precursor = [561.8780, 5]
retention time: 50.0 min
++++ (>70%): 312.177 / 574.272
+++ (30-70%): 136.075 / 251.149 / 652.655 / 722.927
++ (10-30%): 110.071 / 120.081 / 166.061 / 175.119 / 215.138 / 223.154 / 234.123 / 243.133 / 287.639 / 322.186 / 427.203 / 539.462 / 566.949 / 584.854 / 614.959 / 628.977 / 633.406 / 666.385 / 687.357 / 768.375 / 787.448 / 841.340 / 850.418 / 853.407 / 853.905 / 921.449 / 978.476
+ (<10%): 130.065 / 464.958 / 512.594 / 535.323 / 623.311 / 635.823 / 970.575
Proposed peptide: LHAVLVHEGQAN(deam)AGHYWAYIFDHR 60%; or LHAVLVHEGQ(deam)ANAGHYWAYIFDHR 35%
The peaks do not settle the modification site.
Protein match: Ubiquitin carboxyl-terminal hydrolase 25 (USP25, Q9UHP3)
Explained peaks (top candidate):
  110.071 imm. H
  120.081 imm. F
  136.075 imm. Y
  175.119 y1
  223.154 a2
  251.149 b2
  287.639 y4 2+
  312.177 y2
  322.186 b3
  427.203 y3
  512.594 b15 3+
  566.949 b16 3+
  574.272 y4
  628.977 b17 3+
  633.406 b6
  635.823 b12 2+
  652.655 b18 3+
  687.357 y5
  850.418 y6
  921.449 y7
  978.476 b18 2+

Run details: The sample derives from Homo sapiens. Enzyme: trypsin. The data were collected using HCD fragmentation.